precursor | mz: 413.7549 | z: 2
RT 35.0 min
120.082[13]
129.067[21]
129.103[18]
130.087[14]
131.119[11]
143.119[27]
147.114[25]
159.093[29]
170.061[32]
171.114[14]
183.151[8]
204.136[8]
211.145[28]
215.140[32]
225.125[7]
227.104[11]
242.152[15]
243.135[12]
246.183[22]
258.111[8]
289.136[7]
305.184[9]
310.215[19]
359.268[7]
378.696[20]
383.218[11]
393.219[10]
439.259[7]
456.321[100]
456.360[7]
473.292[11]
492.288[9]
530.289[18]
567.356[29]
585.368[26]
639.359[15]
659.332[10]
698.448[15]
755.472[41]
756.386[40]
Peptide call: AGLEPLVK
Confidence in the match: secure
Molecular formula: C38H67N9O11
Precursor mass error: -0.9 ppm
Cleavages seen: 7 of 7
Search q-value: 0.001
Protein: Transcription elongation factor SPT6 (LOC113502227, A0A7E5WFP0)
Position in protein: 538-545
Organism: Trichoplusia ni
Neutral mass: 825.495 Da
Order taken from the database: none
Explained peaks:
120.082[13] = ?
129.067[21] = b2
129.103[18] = y1-H2O
130.087[14] = y1-NH3
131.119[11] = ?
143.119[27] = GL-CO internal
147.114[25] = y1
159.093[29] = ?
170.061[32] = ?
171.114[14] = GL internal
183.151[8] = PL-CO internal
204.136[8] = ?
211.145[28] = PL internal
215.140[32] = LE-CO internal
225.125[7] = LE-H2O internal
227.104[11] = EP internal
242.152[15] = b3
243.135[12] = LE internal
246.183[22] = y2
258.111[8] = ?
289.136[7] = ?
305.184[9] = ?
310.215[19] = PLV internal
359.268[7] = y3
378.696[20] = ?
383.218[11] = ?
393.219[10] = ?
439.259[7] = EPLV internal
456.321[100] = y4
456.360[7] = ?
473.292[11] = ?
492.288[9] = ?
530.289[18] = ?
567.356[29] = y5-H2O
585.368[26] = y5
639.359[15] = ?
659.332[10] = ?
698.448[15] = y6
755.472[41] = y7
756.386[40] = ?

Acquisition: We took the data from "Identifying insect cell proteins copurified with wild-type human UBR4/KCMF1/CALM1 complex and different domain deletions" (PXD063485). The sample is from Trichoplusia ni. Sample details: strain: High Five cells; material: purified recombinant human UBR4/KCMF1/CALM1 complex with copurified insect proteins; extract: HisTrap affinity and size-exclusion purification. The digest was prepared with trypsin. Instrument used: Orbitrap Exploris 480. Fragmentation used: HCD.